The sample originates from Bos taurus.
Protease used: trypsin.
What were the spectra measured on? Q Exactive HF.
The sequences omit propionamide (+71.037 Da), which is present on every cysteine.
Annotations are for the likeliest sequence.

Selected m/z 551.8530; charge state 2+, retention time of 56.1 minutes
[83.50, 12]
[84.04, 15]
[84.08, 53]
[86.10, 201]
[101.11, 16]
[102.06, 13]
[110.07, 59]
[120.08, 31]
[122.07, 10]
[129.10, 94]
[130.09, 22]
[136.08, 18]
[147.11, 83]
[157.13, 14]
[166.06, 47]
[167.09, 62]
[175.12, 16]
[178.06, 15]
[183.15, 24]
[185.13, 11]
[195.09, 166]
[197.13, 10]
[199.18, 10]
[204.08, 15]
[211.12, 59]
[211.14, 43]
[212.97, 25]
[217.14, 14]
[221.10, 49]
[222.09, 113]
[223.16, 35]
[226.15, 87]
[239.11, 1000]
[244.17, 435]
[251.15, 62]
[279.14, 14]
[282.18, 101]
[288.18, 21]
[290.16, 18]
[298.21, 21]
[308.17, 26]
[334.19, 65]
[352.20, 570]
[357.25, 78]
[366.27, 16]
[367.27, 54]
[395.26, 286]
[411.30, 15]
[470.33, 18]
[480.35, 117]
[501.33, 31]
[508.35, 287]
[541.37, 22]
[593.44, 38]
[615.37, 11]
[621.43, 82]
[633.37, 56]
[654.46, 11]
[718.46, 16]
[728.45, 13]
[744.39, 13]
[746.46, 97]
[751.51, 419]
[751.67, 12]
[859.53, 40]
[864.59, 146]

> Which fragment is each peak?
147.11 -> y1, 244.17 -> y2, 357.25 -> y3, 470.33 -> y4, 541.37 -> y5, 654.46 -> y6, 751.51 -> y7, 864.59 -> y8, 501.33 -> y9^2, 239.11 -> b2, 352.20 -> b3, 633.37 -> b6, 746.46 -> b7, 859.53 -> b8, 129.10 -> y1-H2O, 130.09 -> y1-NH3, 226.15 -> y2-H2O, 221.10 -> b2-H2O, 334.19 -> b3-H2O, 615.37 -> b6-H2O, 728.45 -> b7-H2O, 211.12 -> a2, 718.46 -> a7, 157.13 -> int LA-CO, 183.15 -> int LP-CO, 185.13 -> int LA, 211.14 -> int LP, 223.16 -> int HL-CO, 251.15 -> int HL, 282.18 -> int PLA, 298.21 -> int LAL, 395.26 -> int LPLA, 411.30 -> int LALL, 508.35 -> int PLALL, 84.08 -> Imm-K-NH3, 86.10 -> Imm-L/I, 101.11 -> Imm-K, 110.07 -> Imm-H

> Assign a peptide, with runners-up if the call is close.
  THLPLALLPK	99%

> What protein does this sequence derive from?
Sulfotransferase 1A1 (SULT1A1, P50227), residues 107 to 116.

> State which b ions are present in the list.
b2, b3, b6, b7 and b8.

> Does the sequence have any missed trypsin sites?
Count: 0.